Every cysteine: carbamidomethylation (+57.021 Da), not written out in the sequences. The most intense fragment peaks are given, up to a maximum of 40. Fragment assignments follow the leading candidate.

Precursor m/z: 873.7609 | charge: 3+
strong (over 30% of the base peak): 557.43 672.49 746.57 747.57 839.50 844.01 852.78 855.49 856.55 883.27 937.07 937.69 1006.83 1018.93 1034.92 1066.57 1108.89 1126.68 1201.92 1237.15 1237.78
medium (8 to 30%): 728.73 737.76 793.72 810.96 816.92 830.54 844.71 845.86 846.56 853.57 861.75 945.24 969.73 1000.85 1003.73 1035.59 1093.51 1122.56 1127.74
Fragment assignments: b21++ at 1201.92, b22++ at 1237.15, b12++ at 672.49, b17++ at 937.07, y6+ at 747.57, b20++ at 1108.89, b19++ at 1034.92, b15++ at 844.01, b14++ at 793.72, b13++ at 728.73
Shortlist:
  RSEQLPGVAEEFLETDAPVFWAQ [90%]
Theoretical neutral mass: 2618.2653 Da
Precursor error: -1.7 ppm
Bond coverage: 9 of 22
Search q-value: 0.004
Precursor neutral mass: 2618.261 Da
Cleavage: one end was not made by the enzyme
Stretches of unproven order: R1-F12, D16-A17, P18-V19

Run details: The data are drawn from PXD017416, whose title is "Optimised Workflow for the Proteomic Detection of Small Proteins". Sample from Bacillus subtilis subsp. subtilis str. 168. Recorded for this sample: strain: 168 trp+; material: cells (intracellular proteins); extract: Arg-C digest; method: LTQ Orbitrap Elite, CID. Precursors were fragmented using CID. Low-resolution MS/MS; allow 0.5 m/z on fragment masses.